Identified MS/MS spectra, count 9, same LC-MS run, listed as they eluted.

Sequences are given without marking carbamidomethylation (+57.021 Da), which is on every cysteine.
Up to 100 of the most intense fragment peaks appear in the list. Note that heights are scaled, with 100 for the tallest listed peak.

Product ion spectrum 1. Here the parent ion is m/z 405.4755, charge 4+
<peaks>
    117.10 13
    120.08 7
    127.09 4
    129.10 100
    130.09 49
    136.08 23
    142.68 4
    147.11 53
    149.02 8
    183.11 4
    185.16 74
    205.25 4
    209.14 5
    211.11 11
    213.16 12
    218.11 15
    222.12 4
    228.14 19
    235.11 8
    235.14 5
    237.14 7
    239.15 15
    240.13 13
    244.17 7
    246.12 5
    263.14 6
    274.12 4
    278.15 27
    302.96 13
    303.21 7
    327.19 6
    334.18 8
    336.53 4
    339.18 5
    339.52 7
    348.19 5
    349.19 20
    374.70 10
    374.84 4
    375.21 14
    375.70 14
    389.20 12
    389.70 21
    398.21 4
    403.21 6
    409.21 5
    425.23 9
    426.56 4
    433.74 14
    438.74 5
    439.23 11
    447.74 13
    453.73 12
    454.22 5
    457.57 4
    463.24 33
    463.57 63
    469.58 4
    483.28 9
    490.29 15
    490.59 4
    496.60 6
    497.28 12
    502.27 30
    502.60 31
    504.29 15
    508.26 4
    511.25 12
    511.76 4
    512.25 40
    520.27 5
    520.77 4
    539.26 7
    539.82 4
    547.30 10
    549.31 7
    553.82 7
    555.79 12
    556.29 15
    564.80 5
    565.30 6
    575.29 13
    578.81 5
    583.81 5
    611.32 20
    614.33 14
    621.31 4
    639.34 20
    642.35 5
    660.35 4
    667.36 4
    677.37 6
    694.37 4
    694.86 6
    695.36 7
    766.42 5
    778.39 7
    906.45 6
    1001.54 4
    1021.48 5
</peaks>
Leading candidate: LVQKKDTGHVYAMK as its M+1 isotope
Match probability: 0.99
Next best: none close
Monoisotopic mass: 1616.8708 Da
Taxon: Homo sapiens
Measured neutral mass: 1617.873 Da (M+1 peak)
Ion assignments: y1-H2O 129.10; y1-NH3 130.09; Y immonium 136.08; y1 147.11; a2 185.16; b2 213.16; y2 278.15; internal VYA 334.18; b9³⁺ 336.53; y3 349.19; y6²⁺ 374.70; y7²⁺ 403.21; y11³⁺ 426.56; y8²⁺ 453.73; y13³⁺ 502.27; y13³⁺ isotope 502.60; b9²⁺ 504.29; y9²⁺ 511.25; y4 512.25; b10²⁺ 553.82; y10²⁺ 575.29; y5 611.32; y11²⁺ 639.34; y12-H2O²⁺ 694.37; y12-NH3²⁺ 694.86; y12-NH3²⁺ isotope 695.36; y8 906.45; y9 1021.48

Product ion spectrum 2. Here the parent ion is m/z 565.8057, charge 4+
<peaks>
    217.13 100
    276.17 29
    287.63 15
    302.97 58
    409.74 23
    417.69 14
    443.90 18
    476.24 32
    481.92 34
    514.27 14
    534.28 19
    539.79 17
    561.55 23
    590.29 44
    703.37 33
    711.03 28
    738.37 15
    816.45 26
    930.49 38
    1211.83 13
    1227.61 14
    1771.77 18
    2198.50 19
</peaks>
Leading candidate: KEELRQTVAHHNLLGQETR as its M+1 isotope
Match probability: 0.90
Next best: none close
Monoisotopic mass: 2258.1880 Da
Taxon: Homo sapiens
Measured neutral mass: 2259.194 Da (M+1 peak)
Ion assignments: y2 276.17; b11³⁺ 443.90; b12³⁺ 481.92; y9²⁺ 534.28; y5 590.29; y6 703.37; y18³⁺ 711.03; y7 816.45; y8 930.49

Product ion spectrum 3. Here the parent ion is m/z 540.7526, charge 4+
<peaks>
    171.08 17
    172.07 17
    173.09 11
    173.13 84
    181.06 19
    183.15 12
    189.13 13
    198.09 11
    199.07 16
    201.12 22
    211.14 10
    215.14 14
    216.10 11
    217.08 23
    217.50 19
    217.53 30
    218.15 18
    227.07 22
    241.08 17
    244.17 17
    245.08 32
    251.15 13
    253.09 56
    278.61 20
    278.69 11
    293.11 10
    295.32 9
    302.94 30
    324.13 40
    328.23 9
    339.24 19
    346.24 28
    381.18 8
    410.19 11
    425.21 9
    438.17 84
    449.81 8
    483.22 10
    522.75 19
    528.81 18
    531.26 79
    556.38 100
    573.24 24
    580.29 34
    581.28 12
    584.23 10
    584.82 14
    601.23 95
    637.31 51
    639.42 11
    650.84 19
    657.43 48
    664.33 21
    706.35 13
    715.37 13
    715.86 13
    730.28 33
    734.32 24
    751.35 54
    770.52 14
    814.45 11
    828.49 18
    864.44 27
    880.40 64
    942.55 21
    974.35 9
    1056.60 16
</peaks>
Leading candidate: DHANYEEDENGDITPIKAK as its M+1 isotope
Match probability: 0.99
Next best: none close
Monoisotopic mass: 2157.9815 Da
Taxon: Homo sapiens
Measured neutral mass: 2158.981 Da (M+1 peak)
Ion assignments: internal NG 172.07; internal PI-CO 183.15; y2-NH3 201.12; internal PI 211.14; internal IT 215.14; internal ED-CO 217.08; y2 218.15; internal ED-H2O 227.07; internal ED 245.08; b2 253.09; y5²⁺ 278.69; internal YE 293.11; b3 324.13; internal PIK 339.24; y3 346.24; b4 438.17; y10²⁺ 528.81; y5 556.38; a5 573.24; y11-NH3²⁺ 584.82; b5 601.23; y6-H2O 639.42; y12²⁺ 650.84; y6 657.43; y13-H2O²⁺ 706.35; y13²⁺ 715.37; y13²⁺ isotope 715.86; b6 730.28; y7 770.52; y9 942.55; b8 974.35; y10 1056.60

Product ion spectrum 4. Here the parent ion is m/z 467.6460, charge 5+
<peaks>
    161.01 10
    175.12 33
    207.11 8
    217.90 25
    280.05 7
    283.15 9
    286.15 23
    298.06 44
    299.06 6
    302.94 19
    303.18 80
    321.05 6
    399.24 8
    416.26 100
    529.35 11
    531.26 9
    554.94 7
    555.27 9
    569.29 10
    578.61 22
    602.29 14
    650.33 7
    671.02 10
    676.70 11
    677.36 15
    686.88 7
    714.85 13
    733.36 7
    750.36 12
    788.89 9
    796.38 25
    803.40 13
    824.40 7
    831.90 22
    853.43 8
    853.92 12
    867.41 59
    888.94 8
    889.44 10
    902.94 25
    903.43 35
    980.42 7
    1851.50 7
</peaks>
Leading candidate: AAYFEKNHGTRESLEALLQR as its M+1 isotope
Match probability: 0.90
Next best: none close
Monoisotopic mass: 2332.1924 Da
Taxon: Homo sapiens
Measured neutral mass: 2333.194 Da (M+1 peak)
Ion assignments: y1 175.12; y2-NH3 286.15; y2 303.18; y3-NH3 399.24; y3 416.26; y4 529.35; b15³⁺ 578.61; b16³⁺ 602.29; y17³⁺ 676.70; y12²⁺ 686.88; b7 824.40; b15²⁺ 867.41; b16²⁺ 902.94

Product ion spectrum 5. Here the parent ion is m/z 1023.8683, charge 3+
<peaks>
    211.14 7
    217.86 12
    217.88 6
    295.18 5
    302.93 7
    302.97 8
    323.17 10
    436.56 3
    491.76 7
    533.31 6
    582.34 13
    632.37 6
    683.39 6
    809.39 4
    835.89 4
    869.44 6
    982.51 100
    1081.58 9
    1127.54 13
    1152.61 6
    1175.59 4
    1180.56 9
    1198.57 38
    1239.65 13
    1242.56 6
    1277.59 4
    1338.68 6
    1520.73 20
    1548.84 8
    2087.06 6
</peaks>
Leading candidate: EEAARLAQEEAPGPAPLVSAVPMATPAPAAR as its M+1 isotope
Match probability: 0.90
Next best: none close
Monoisotopic mass: 3067.5761 Da
Taxon: Homo sapiens
Measured neutral mass: 3068.583 Da (M+1 peak)
Ion assignments: internal PL 211.14; internal APGP 323.17; y10²⁺ 491.76; internal PGPAPL 533.31; y6 582.34; y7 683.39; b16²⁺ 809.39; b8 869.44; y10 982.51; y11 1081.58; b10 1127.54; y12 1152.61; b11-H2O 1180.56; b11 1198.57; y13 1239.65; b12-H2O 1277.59; b15 1520.73; y16 1548.84; b21 2087.06

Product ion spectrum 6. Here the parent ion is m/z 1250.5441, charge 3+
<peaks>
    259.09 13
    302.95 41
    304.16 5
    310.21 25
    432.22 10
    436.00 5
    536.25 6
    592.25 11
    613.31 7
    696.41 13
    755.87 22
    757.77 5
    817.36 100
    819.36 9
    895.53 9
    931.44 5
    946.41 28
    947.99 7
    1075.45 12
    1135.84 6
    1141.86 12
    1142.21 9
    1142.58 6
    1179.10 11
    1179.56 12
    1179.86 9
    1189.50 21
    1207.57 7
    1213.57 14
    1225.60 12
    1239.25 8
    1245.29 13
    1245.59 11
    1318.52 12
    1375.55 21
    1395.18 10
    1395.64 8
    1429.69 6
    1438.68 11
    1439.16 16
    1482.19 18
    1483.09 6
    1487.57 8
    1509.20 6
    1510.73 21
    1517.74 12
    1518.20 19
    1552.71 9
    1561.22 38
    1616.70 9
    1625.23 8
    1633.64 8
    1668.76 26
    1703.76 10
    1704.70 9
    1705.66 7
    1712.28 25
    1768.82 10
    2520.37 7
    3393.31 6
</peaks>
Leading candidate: WTPVIVSNSVVSEEEEEEAEEGENEEPQCQER as its M+2 isotope
Match probability: 0.90
Next best: none close
Monoisotopic mass: 3746.6014 Da
Taxon: Homo sapiens
Measured neutral mass: 3748.610 Da (M+2 peak)
Ion assignments: y2 304.16; internal PVI 310.21; y3 432.22; y4 592.25; b6 696.41; y6 817.36; y7 946.41; y8 1075.45; y9 1189.50; y10 1318.52; y11 1375.55; y25²⁺ 1483.09; y12-NH3 1487.57; b14-NH3 1510.73; y13 1633.64; y14 1704.70; b16-NH3 1768.82

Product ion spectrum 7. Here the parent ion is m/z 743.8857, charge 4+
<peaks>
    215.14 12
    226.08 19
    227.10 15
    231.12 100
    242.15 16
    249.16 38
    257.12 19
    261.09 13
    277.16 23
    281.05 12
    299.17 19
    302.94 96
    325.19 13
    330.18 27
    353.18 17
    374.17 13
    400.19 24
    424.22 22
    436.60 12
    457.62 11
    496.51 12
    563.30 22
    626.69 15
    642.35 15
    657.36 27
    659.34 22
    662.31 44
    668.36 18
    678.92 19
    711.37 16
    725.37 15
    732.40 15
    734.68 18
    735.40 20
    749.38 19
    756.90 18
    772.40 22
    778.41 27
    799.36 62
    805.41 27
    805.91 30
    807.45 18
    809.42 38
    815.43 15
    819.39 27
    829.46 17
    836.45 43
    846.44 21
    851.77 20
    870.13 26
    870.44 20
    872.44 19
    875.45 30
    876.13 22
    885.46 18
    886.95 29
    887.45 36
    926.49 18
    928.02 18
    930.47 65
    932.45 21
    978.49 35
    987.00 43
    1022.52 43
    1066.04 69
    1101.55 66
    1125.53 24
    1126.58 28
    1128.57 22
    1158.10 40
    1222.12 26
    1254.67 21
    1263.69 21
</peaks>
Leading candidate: MVVAQQLASALSYLENKNLVHGNVCGR as its M+1 isotope
Match probability: 0.95
Next best: none close
Monoisotopic mass: 2970.5168 Da
Taxon: Homo sapiens
Measured neutral mass: 2971.514 Da (M+1 peak)
Ion assignments: b2 231.12; internal VAQ 299.17; b3 330.18; y7²⁺ 400.19; y6 662.31; y21³⁺ 772.40; y7 799.36; y14²⁺ 805.41; y14²⁺ isotope 805.91; y15²⁺ 886.95; y15²⁺ isotope 887.45; y16²⁺ 930.47; y17-NH3²⁺ 978.49; y17²⁺ 987.00; y18²⁺ 1022.52; y19²⁺ 1066.04; y20²⁺ 1101.55; y21²⁺ 1158.10; y22²⁺ 1222.12

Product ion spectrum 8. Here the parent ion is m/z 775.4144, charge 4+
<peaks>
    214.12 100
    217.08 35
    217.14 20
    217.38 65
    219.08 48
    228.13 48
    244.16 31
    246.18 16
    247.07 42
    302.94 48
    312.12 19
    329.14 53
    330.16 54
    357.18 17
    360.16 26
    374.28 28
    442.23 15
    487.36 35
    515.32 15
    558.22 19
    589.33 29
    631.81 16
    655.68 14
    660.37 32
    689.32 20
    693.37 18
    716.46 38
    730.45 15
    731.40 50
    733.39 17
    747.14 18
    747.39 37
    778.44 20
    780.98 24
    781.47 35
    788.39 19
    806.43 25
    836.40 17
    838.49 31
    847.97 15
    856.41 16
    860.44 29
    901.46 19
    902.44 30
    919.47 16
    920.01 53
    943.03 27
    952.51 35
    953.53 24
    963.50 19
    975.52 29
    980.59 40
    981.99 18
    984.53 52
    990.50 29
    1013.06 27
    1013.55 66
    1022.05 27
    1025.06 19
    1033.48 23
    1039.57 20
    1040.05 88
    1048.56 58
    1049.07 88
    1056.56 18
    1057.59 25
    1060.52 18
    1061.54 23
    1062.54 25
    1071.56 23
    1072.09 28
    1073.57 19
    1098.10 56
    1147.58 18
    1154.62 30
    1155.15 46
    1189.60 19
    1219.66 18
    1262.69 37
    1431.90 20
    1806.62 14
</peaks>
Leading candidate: NVDMLSELVQEYDEPILKHLQDIKVK as its M+2 isotope
Match probability: 0.99
Next best: none close
Monoisotopic mass: 3095.6213 Da
Taxon: Homo sapiens
Measured neutral mass: 3097.628 Da (M+2 peak)
Ion assignments: b2 214.12; y2 246.18; b3-NH3 312.12; b3 329.14; internal LSE 330.16; internal VQE 357.18; internal DML 360.16; y3 374.28; y4 487.36; y12²⁺ 716.46; y6 730.45; y13²⁺ 780.98; y14²⁺ 838.49; b8 902.44; y15²⁺ 920.01; y16-H2O²⁺ 975.52; y8 980.59; y16²⁺ 984.53; y17-H2O²⁺ 1039.57; y17-NH3²⁺ 1040.05; y17²⁺ 1048.56; y17²⁺ isotope 1049.07; y18²⁺ 1098.10; y21²⁺ 1262.69; y12 1431.90

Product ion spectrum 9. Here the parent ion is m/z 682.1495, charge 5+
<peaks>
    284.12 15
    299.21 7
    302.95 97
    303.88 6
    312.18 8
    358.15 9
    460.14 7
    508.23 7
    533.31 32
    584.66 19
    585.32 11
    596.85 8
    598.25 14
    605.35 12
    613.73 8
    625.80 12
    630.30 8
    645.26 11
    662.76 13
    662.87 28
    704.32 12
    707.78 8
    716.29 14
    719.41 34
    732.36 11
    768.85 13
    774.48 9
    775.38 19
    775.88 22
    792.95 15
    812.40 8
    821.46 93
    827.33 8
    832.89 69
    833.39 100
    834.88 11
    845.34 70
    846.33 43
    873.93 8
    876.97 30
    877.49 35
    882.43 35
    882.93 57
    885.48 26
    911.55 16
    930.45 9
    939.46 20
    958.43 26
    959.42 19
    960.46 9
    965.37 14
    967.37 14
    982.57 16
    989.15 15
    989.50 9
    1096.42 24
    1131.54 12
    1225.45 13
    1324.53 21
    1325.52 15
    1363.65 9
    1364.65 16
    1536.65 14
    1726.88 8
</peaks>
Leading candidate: LVVEMGGRCEFEEVQGFLDQVAHKLPFAAK as its M+2 isotope
Match probability: 0.90
Next best: none close
Monoisotopic mass: 3403.7057 Da
Taxon: Homo sapiens
Measured neutral mass: 3405.711 Da (M+2 peak)
Ion assignments: y5 533.31; y11-NH3²⁺ 596.85; y11²⁺ 605.35; y12²⁺ 662.87; b12²⁺ 704.32; y13²⁺ 719.41; b13²⁺ 768.85; y7 774.48; y14²⁺ 792.95; y15²⁺ 821.46; y16-NH3²⁺ 876.97; y16²⁺ 885.48; y8 911.55; y9 982.57; b10 1131.54

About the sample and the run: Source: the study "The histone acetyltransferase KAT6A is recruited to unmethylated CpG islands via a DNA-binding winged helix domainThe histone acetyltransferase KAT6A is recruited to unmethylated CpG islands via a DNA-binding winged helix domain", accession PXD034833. Organism of origin: Homo sapiens. Recorded for this sample: strain: HEK293; material: cells; extract: FLAG immunoprecipitation. Proteolysis was carried out with trypsin. The spectra come from Q Exactive HF, and fragmentation was by HCD.